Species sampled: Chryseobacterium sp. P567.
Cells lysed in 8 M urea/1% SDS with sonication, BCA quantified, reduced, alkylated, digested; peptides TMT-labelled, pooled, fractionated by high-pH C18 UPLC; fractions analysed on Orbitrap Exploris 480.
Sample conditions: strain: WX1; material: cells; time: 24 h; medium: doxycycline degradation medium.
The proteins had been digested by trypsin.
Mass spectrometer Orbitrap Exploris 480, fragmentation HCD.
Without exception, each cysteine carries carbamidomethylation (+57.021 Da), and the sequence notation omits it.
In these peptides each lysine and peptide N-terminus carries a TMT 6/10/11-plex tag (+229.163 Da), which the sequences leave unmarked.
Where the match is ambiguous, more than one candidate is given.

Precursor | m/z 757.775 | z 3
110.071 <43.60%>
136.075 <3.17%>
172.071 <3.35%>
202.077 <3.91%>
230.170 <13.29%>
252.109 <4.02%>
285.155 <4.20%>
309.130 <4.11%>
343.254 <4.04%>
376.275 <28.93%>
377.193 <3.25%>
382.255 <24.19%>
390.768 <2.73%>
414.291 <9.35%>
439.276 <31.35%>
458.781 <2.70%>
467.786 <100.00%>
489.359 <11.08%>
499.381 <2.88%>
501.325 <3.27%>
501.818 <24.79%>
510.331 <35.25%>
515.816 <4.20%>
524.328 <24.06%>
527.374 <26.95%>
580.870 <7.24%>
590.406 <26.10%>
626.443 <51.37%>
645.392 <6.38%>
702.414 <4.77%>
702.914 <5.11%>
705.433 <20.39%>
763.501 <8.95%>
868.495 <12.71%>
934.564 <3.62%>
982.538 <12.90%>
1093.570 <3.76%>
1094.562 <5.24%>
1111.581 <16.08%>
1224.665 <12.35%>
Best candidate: IAIVHNGIIENYDTIK
How sure: 0.65
Other possibilities: IALVHNGIIENYDTIK (prob. 0.35)
Annotated peaks, assuming the first:
m/z 376.275: y1
m/z 489.359: y2
m/z 590.406: y3
m/z 705.433: y4
m/z 868.495: y5
m/z 982.538: y6
m/z 1111.581: y7
m/z 1224.665: y8
m/z 343.254: b1
m/z 414.291: b2
m/z 527.374: b3
m/z 626.443: b4
m/z 763.501: b5
m/z 382.255: b5++
m/z 439.276: b6++
m/z 934.564: b7
m/z 467.786: b7++
m/z 524.328: b8++
m/z 580.870: b9++
m/z 645.392: b10++
m/z 702.414: b11++
m/z 1093.570: y7-H2O
m/z 1094.562: y7-NH3
m/z 458.781: b7-H2O++
m/z 515.816: b8-NH3++
m/z 499.381: a3
m/z 172.071: int(NG)
m/z 252.109: int(HN)
m/z 285.155: int(NGI)
m/z 309.130: int(HNG)
m/z 110.071: immonium H
m/z 136.075: immonium Y
m/z 230.170: cleaved tag
m/z 702.914: b11++ 13C